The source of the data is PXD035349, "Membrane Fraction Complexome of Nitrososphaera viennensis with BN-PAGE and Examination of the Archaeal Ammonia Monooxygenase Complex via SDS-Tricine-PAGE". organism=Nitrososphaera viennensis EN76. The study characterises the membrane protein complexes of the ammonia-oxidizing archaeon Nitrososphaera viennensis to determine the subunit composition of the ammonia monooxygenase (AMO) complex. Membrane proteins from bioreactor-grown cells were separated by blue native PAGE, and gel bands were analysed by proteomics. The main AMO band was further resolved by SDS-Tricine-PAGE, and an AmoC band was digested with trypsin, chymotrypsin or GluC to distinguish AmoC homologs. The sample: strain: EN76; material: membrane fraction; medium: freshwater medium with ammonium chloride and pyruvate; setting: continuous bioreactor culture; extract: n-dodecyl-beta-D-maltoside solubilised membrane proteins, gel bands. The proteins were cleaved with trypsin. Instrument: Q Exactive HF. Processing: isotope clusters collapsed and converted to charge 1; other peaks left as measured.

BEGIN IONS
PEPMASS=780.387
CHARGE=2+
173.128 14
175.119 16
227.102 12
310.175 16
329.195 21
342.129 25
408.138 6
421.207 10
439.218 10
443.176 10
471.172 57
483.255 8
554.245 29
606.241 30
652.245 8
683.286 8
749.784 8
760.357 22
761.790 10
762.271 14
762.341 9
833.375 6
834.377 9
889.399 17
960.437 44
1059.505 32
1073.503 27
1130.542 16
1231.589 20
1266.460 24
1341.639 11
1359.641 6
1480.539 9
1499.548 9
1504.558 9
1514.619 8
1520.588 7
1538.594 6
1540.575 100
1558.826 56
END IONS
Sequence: TVQTAVAENTSEPGR [0.99]
Elemental formula: C63H106N20O26; Monoisotopic mass: 1558.7587 Da; Backbone bonds with an ion: 8 of 14; Protein: Putative Zinc uptake transporter, permease protein (NVIE_021030, A0A060HIH5); Position in protein: 272-286; Protein's organism: Nitrososphaera viennensis; Order taken from the database: T1-V2, Q3-T4, N9-E12, P13-G14
Ion assignments: 173.128 = a2; 175.119 = y1; 329.195 = y3; 483.255 = b5-H2O; 760.357 = y7; 889.399 = y8; 960.437 = y9; 1059.505 = y10; 1130.542 = y11; 1231.589 = b12; 1341.639 = y13-H2O; 1359.641 = y13